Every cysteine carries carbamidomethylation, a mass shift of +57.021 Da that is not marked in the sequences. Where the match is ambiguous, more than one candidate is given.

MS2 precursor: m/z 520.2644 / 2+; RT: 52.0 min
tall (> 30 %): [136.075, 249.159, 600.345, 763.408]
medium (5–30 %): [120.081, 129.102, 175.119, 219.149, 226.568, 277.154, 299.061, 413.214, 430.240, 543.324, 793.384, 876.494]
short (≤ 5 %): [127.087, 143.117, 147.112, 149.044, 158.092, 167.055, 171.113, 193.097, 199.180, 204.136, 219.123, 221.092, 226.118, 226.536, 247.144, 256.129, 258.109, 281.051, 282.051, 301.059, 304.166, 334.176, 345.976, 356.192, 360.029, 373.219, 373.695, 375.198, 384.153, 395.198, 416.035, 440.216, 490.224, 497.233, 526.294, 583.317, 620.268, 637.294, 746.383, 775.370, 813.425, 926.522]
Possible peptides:
- FVGVFDGNGK [0.90]
Bonds covered: 7 of 9
Species: Fervidobacterium changbaicum
Residues the ladder does not order: F1-V2, G7-N8
Fragment ions: immonium F at 120.081, y1-H2O+ at 129.102, y1+ at 147.112, y2+ at 204.136, a2+ at 219.149, b2+ at 247.144, b3+ at 304.166, y4+ at 375.198, y5+ at 490.224, y6-NH3+ at 620.268, y6+ at 637.294, y8-H2O+ at 775.370, y8+ at 793.384

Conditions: The sample was sourced from Fervidobacterium changbaicum. Experimental condition: strain: CBS-1; genome: CP026721. The protease used was trypsin. The mass spectrometer used for acquisition was Orbitrap Exploris 480.